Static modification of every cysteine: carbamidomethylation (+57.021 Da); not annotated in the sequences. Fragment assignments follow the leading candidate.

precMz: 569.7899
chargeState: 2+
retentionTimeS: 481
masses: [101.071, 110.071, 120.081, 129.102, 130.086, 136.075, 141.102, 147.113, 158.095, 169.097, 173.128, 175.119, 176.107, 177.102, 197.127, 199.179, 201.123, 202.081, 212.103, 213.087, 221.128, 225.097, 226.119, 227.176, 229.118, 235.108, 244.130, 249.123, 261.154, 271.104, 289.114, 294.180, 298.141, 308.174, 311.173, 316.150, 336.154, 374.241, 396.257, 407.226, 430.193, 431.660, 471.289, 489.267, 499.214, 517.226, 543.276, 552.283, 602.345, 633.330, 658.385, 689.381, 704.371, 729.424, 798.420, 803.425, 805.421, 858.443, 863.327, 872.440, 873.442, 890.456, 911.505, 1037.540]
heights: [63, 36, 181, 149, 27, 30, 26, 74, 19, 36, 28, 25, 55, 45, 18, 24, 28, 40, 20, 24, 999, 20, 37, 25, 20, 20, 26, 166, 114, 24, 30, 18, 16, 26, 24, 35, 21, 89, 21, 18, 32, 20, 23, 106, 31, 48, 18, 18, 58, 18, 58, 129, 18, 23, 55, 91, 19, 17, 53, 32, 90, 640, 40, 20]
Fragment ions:
| m/z | ion |
|---|---|
| 147.113 | y1 |
| 261.154 | y2 |
| 374.241 | y3 |
| 489.267 | y4 |
| 602.345 | y5 |
| 689.381 | y6 |
| 803.425 | y7 |
| 890.456 | y8 |
| 249.123 | b2 |
| 336.154 | b3 |
| 129.102 | y1-H2O |
| 130.086 | y1-NH3 |
| 244.130 | y2-NH3 |
| 872.440 | y8-H2O |
| 221.128 | a2 |
| 173.128 | internal-SL-CO |
| 201.123 | internal-SL |
| 202.081 | internal-SN |
| 229.118 | internal-LD |
| 235.108 | internal-FS |
| 271.104 | internal-SNS-H2O |
| 289.114 | internal-SNS |
| 298.141 | internal-SLD-H2O |
| 316.150 | internal-SLD |
| 430.193 | internal-NSLD |
| 120.081 | Imm-F |
Best match: TFSNSLDLNK, probability 99%
Mods: none
Monoisotopic mass: 1137.5666 Da
Backbone bonds with an ion: 8 of 9
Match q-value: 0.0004
Measured neutral mass: 1137.565 Da

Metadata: Digestion enzyme: trypsin. The spectra were recorded on Orbitrap Fusion Lumos.